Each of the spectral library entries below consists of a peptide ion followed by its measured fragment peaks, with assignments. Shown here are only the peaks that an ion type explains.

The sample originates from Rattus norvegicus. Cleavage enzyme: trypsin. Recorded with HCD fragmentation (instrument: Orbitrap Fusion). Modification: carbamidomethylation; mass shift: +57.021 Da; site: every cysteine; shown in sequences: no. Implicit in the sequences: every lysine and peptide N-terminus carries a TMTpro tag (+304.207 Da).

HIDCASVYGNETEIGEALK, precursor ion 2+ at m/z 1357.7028
305.215; 34 [intact tag]
414.278; 35 [a1]
442.273; 100 [b1]
451.320; 80 [y1]
527.363; 14 [a2]
555.357; 32 [b2]
564.404; 31 [y2]
635.441; 41 [y3]
670.384; 55 [b3]
764.482; 8 [y4]
821.505; 28 [y5]
830.414; 19 [b4]
901.451; 30 [b5]
934.592; 12 [y6]
988.483; 19 [b6]
1063.633; 9 [y7]
How sure: 0.99

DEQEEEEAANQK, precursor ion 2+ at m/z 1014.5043
305.214; 49 [intact tag]
420.241; 100 [b1]
451.320; 79 [y1]
521.290; 9 [a2]
549.284; 33 [b2]
562.352; 8 [y2-17]
579.378; 36 [y2]
649.348; 13 [a3]
676.392; 10 [y3-17]
677.342; 40 [b3]
693.421; 56 [y3]
764.458; 40 [y4]
778.390; 13 [a4]
806.384; 40 [b4]
835.495; 38 [y5]
907.433; 12 [a5]
935.427; 46 [b5]
964.537; 26 [y6]
1005.496; 24 [prec-18^2]
1005.992; 41 [prec-17^2]
1064.469; 50 [b6]
1093.581; 12 [y7]
1193.511; 53 [b7]
1222.623; 11 [y8]
1264.549; 40 [b8]
1335.589; 24 [b9]
1449.632; 15 [b10]
1577.682; 9 [b11]
How sure: 0.99

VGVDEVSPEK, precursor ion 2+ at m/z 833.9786
245.077; 5 [internal DE]
305.214; 42 [intact tag]
376.288; 25 [a1]
401.166; 5 [internal GVDE]
404.283; 64 [b1]
451.320; 52 [y1]
461.304; 23 [b2]
532.378; 9 [a3]
560.372; 21 [b3]
580.362; 7 [y2]
659.405; 3 [y3-18]
675.399; 49 [b4]
677.415; 100 [y3]
764.447; 59 [y4]
776.447; 11 [a5]
804.442; 45 [b5]
824.974; 6 [prec-18^2]
863.515; 13 [y5]
875.516; 9 [a6]
903.510; 38 [b6]
962.546; 5 [a7]
972.533; 11 [b7-18]
974.546; 5 [y6-18]
990.542; 34 [b7]
992.557; 16 [y6]
1107.583; 9 [y7]
1206.652; 4 [y8]
1216.637; 8 [b9]
1263.675; 15 [y9]
How sure: 0.99